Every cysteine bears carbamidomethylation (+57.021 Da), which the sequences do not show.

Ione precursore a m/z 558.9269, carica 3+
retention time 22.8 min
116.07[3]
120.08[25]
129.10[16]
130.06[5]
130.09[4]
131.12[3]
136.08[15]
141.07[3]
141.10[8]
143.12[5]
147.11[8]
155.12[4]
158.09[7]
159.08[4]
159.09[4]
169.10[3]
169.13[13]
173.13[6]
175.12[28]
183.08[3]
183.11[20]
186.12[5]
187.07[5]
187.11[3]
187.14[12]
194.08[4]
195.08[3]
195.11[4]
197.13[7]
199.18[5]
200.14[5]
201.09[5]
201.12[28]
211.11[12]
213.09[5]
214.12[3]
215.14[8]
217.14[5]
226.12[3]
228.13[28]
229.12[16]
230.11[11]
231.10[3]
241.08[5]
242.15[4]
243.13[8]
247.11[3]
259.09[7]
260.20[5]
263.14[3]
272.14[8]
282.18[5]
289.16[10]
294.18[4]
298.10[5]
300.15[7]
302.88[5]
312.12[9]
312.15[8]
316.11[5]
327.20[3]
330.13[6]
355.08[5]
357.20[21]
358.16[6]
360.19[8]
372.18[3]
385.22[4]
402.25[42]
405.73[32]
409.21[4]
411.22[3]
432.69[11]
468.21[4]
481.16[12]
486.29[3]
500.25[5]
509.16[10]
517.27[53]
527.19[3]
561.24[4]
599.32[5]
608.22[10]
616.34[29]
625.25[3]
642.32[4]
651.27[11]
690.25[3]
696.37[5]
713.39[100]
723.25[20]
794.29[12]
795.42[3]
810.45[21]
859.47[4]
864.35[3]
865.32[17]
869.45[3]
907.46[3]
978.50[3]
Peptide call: LNVEVDAAPPVDLNR, carrying an iron(III) ion in place of three protons (+52.911 Da) at an undetermined site
Conf.: very likely
Taxon: Mus musculus
Measured neutral mass: 1673.759 Da
Annotated peaks: 713.39 y6; 517.27 y4; 402.25 y3; 405.73 y7++; 616.34 y5; 228.13 b2; 175.12 y1; 201.12 DL-CO internal; 357.20 y6++; 810.45 y7; 723.25 b6; 865.32 b8; 229.12 DL internal; 169.13 PV-CO internal; 481.16 a4; 211.11 b2-NH3; 794.29 b7; 608.22 b5; 509.16 b4; 289.16 y2; 272.14 y2-NH3; 312.15 PVD internal; 141.10 AP-CO internal; 197.13 PV internal; 158.09 y1-NH3; 200.14 a2; 696.37 y6-NH3; 500.25 y4-NH3; 187.07 DA internal; 186.12 NV-CO internal; 409.21 PPVD internal; 195.11 PP internal; 294.18 PPV internal; 385.22 y3-NH3; 159.08 DA-CO internal; 327.20 b3; 169.10 AP internal; 214.12 NV internal

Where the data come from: Organism of origin: Mus musculus. Experimental condition: treatment: anti-MCCA antibody pull-down. Digestion was done with trypsin. MS instrument: Q Exactive | fragmentation: HCD.